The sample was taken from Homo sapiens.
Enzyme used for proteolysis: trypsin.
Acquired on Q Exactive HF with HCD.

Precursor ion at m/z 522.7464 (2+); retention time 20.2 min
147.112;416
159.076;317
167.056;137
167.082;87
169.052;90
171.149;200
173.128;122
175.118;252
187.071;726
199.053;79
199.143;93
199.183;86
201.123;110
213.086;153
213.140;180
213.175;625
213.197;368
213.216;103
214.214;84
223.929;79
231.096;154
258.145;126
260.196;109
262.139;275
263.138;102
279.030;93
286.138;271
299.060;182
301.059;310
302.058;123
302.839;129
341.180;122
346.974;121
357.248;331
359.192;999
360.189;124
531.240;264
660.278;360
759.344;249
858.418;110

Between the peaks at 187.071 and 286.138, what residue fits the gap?
Between the peaks lies a gap of 99.067, matching valine (V), for which the residue mass is 99.068.

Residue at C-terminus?
K = lysine.

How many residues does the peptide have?
Residue count: 10.

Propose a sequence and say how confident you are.
GEVVEGDPDK
Match confidence: confident

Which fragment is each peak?
y1 at 147.112; y2 at 262.139; y3 at 359.192; y5 at 531.240; y6 at 660.278; y7 at 759.344; y8 at 858.418; b2 at 187.071; b3 at 286.138; y3-H2O at 341.180; a2 at 159.076; a3 at 258.145; int. VV-CO at 171.149; int. VV at 199.143; int. DP at 213.086